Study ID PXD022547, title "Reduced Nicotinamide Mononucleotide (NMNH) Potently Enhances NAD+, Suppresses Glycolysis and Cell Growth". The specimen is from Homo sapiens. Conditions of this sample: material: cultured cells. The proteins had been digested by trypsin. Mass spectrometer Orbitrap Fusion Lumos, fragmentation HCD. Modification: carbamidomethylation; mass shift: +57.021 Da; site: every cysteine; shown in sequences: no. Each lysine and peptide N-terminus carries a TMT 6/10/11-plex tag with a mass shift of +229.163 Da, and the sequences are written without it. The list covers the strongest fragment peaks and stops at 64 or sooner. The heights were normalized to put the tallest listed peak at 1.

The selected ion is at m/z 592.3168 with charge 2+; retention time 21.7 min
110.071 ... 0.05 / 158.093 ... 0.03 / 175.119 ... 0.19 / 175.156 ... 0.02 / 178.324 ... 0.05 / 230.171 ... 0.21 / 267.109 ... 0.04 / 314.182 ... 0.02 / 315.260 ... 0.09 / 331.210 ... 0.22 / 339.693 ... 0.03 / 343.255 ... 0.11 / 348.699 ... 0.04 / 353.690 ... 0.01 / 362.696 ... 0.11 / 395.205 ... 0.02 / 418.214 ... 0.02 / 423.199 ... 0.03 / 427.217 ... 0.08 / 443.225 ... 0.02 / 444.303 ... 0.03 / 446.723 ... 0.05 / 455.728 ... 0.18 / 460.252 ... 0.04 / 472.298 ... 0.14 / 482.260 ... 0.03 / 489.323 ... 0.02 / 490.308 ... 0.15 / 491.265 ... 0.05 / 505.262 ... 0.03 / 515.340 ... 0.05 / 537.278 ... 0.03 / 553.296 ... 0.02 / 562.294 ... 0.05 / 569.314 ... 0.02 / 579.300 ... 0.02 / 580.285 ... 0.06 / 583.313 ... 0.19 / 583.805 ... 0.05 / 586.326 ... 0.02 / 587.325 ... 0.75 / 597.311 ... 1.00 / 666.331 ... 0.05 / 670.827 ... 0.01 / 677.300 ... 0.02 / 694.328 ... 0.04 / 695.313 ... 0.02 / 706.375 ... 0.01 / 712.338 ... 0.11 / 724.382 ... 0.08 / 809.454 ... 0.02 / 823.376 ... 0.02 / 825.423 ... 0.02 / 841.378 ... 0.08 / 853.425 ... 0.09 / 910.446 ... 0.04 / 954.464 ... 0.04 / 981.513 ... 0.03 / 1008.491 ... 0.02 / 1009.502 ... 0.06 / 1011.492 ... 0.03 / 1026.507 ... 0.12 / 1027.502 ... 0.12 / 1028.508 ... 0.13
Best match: ETHPDSLR
Match probability: 70%
Could also be: other (prob. 30%)
Observed mass: 1182.619 Da
Explained peaks: 110.07 [imm(H)], 158.09 [y1-NH3+], 175.12 [y1+], 230.17 [tag ion], 353.69 [y6-H2O++], 362.70 [y6++], 460.25 [b2+], 505.26 [b7++], 569.31 [a3+], 579.30 [b3-H2O+], 583.31 [precursor-H2O++], 583.81 [precursor-NH3++], 587.33 [y5+], 597.31 [b3+], 706.38 [y6-H2O+], 724.38 [y6+], 825.42 [y7+], 1009.50 [b7+]